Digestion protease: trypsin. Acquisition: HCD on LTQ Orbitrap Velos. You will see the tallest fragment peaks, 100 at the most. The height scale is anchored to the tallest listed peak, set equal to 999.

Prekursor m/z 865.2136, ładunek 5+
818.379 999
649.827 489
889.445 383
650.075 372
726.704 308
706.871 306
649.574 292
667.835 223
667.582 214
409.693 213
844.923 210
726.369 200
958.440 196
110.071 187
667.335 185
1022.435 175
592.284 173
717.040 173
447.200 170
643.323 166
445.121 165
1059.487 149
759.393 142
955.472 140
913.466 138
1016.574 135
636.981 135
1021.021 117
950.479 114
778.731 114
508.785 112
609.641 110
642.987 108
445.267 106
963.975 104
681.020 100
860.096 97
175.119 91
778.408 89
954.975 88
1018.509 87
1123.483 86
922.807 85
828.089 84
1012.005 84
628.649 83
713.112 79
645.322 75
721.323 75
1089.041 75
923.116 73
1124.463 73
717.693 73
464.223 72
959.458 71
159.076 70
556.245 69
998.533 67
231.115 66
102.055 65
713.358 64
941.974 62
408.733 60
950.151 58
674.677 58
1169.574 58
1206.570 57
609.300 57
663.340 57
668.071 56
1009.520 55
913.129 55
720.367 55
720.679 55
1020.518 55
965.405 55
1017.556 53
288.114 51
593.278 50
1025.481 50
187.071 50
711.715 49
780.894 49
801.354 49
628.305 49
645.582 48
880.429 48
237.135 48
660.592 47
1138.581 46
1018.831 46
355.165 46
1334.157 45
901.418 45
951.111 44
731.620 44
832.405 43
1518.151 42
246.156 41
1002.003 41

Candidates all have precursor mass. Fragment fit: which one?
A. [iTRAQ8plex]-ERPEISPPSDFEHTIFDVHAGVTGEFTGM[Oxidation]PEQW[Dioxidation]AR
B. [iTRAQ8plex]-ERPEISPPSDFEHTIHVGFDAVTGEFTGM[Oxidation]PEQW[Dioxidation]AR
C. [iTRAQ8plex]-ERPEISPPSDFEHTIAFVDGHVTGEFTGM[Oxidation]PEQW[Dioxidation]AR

The answer is B.

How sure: 90%
Fragment annotation:
818.38,y6
889.45,b21 3+
726.70,b16 3+ iso1
706.87,b10 2+
409.69,y6 2+
844.92,b12 2+
726.37,b16 3+
958.44,y8-CH4SO
110.07,Imm-H
1022.44,y8
592.28,y4
447.20,y3-NH3
643.32,b14 3+ iso1
1059.49,y9-CH4SO
759.39,b17 3+
955.47,b14-NH3 2+
913.47,b13 2+
1016.57,b6
1021.02,b15 2+ iso1
778.73,b18 3+ iso1
508.79,b6 2+
609.64,b13 3+ iso1
642.99,b14 3+
963.98,b14 2+
175.12,y1
778.41,b18 3+
954.98,b14-H2O 2+
1123.48,y9
1012.01,b15-NH3 2+
721.32,y5
1089.04,b16 2+
464.22,y3
959.46,y8-CH4SO iso1
159.08,int(TG)
102.06,Imm-E
408.73,b4 2+
609.30,b13 3+
1020.52,b15 2+
965.41,y7
288.11,int(TGE)
593.28,y4 iso1
187.07,int(DA)
801.35,y6-NH3
237.14,int(HV)
1138.58,b17 2+
355.17,int(PEQ)
901.42,y7-CH4SO
246.16,y2